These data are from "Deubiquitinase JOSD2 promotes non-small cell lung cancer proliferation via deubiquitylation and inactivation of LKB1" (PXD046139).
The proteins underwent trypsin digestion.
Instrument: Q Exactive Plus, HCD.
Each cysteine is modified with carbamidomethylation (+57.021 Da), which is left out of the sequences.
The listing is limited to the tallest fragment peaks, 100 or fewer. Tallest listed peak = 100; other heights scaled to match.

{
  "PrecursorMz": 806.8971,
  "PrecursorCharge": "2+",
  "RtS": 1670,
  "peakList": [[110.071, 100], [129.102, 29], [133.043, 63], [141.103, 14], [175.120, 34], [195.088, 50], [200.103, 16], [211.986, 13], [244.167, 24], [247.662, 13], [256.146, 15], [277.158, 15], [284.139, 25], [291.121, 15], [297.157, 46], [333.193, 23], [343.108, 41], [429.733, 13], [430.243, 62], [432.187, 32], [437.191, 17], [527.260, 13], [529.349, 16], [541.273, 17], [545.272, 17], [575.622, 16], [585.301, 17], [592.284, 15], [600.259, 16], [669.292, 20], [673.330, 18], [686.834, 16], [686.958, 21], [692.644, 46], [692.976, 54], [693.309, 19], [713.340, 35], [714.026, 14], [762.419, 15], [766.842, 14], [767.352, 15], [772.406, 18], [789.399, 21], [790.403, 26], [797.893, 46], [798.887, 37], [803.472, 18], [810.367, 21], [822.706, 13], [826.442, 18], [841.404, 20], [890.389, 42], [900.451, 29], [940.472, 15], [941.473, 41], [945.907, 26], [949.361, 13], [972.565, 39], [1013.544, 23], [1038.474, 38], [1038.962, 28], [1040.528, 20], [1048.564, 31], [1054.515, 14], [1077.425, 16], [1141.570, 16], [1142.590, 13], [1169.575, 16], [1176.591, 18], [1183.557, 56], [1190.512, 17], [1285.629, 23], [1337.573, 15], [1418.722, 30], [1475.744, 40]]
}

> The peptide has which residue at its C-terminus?
Residue: lysine (K).

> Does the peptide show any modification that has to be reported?
No modifications to list.

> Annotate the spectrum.
y2 333.193 | y3 430.243 | y5 673.330 | y6 772.406 | y7 900.451 | y8 1013.544 | y9 1176.591 | y11 1418.722 | y12 1475.744 | b2 195.088 | b4 437.191 | b5 600.259 | b6 713.340 | b7 841.404 | b8 940.472 | b9 1054.515 | b10 1183.557 | b10^2 592.284 | y1-H2O 129.102 | y4-H2O 541.273 | b3-H2O 291.121 | p-H2O^2 797.893 | imm H 110.071

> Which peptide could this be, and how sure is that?
HGNQYIQVNEPWK
Estimated probability: 0.99

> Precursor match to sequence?
The calculated m/z comes out at 806.8970, for an error of +0.2 ppm.

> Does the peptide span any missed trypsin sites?
Count: 0.

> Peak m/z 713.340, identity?
The signal at m/z 713.340 corresponds to b6, namely the first 6 residues (HGNQYI), charge 1+.

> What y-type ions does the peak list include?
y2, y3, y5, y6, y7, y8, y9, y11 and y12.